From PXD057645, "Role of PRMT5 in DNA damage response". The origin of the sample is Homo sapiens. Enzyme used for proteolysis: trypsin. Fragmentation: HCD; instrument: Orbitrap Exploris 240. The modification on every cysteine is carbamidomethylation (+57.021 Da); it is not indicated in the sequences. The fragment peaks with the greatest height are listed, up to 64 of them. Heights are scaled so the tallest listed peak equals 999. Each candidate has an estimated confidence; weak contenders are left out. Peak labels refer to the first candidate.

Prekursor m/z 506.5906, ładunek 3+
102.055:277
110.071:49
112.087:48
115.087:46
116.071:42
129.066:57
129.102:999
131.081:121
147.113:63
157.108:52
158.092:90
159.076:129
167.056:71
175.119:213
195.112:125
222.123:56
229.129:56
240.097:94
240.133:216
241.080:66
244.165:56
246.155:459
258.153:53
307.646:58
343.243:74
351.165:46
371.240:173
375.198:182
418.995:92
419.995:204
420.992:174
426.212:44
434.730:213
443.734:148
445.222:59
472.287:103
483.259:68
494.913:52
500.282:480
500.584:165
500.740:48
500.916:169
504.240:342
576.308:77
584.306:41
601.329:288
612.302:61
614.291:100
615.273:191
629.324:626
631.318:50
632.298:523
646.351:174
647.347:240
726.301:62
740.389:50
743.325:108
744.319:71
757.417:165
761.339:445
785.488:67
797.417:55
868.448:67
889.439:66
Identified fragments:
* 102.06 = immonium E
* 112.09 = immonium R-NH3
* 157.11 = y1-H2O
* 158.09 = y1-NH3
* 175.12 = y1
* 229.13 = y2-NH3
* 246.16 = y2
* 258.15 = b2
* 307.65 = y5-H2O++
* 343.24 = a3
* 371.24 = b3
* 375.20 = y3
* 434.73 = b7-H2O++
* 443.73 = b7++
* 445.22 = y7++
* 472.29 = a4
* 483.26 = b4-NH3
* 500.28 = b4
* 500.58 = precursor-H2O+++
* 500.74 = y8-H2O++
* 500.92 = precursor-NH3+++
* 504.24 = y4
* 601.33 = a5
* 612.30 = b5-NH3
* 614.29 = y5-H2O
* 615.27 = y5-NH3
* 629.32 = b5
* 632.30 = y5
* 740.39 = b6-NH3
* 743.33 = y6-H2O
* 744.32 = y6-NH3
* 757.42 = b6
* 761.34 = y6
* 868.45 = b7-H2O
* 889.44 = y7
Possible peptides:
* RTLEEKEQEEAR: confident, 99%
Theoretical neutral mass: 1516.7481 Da; Error: +1.2 ppm; Intensity explained: 64%; Bond coverage: 10 of 11; Measured neutral mass: 1516.750 Da; Order not shown by the fragments: R1-T2